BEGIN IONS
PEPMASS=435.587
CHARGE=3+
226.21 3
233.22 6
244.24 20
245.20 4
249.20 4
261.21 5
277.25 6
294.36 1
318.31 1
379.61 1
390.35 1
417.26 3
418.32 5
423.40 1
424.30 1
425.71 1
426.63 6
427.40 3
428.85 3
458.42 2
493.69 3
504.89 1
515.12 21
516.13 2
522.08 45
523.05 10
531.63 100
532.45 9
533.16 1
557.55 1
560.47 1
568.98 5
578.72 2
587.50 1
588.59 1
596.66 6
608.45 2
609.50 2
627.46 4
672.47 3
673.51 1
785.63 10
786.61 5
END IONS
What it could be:
1. IYIVDTLKDPK (0.90)
Modifications: none
Chemical formula: C61H101N13O18
Matched intensity: 51%
Cleavages seen: 3 of 10
Fragment annotation: 226.21 is y2-H2O; 244.24 is y2; 249.20 is a2; 277.25 is b2; 515.12 is y9^2; 531.63 is b9^2; 596.66 is y10^2

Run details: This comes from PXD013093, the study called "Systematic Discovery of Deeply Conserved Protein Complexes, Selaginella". Sample organism: Selaginella moellendorffii. The digesting enzyme was trypsin. Spectra from Orbitrap Fusion Lumos. Fragment tolerance: 0.5 m/z.